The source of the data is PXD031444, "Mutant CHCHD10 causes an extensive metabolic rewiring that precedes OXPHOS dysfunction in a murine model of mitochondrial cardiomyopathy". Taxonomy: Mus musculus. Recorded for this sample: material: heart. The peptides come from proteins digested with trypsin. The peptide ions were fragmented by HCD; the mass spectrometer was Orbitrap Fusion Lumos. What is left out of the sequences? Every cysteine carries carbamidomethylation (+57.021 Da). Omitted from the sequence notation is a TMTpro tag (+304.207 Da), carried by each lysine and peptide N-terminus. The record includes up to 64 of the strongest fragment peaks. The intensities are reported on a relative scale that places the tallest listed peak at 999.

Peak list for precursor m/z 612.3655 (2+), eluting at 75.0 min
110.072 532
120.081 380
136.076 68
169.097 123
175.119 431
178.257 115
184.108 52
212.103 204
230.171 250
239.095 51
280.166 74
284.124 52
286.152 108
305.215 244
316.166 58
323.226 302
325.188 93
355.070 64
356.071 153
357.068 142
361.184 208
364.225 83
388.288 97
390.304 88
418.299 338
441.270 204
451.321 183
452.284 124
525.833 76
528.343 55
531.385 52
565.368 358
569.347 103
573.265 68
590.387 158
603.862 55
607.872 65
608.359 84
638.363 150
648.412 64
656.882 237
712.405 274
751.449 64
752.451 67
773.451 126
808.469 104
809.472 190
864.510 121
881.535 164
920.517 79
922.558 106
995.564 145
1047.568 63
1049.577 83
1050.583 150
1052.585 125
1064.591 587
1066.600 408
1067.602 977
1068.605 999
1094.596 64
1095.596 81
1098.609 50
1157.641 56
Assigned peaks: {"175.119": "y1 +R", "452.284": "b1 +F", "638.363": "b2 +W", "751.449": "b3 +I", "808.469": "b4 +G", "286.152": "y2-NH3", "569.347": "y5-NH3", "120.081": "F immonium", "305.215": "cleaved tag"}
Call: FWIGLQR
Confidence: very likely
Modifications: only the fixed ones | Mass error: +1.4 ppm | Matched intensity: 15% | Bond coverage: 5 of 6 | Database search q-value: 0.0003 | Source protein: Complement component C1q receptor (Cd93, O89103) | Order taken from the database: L5-Q6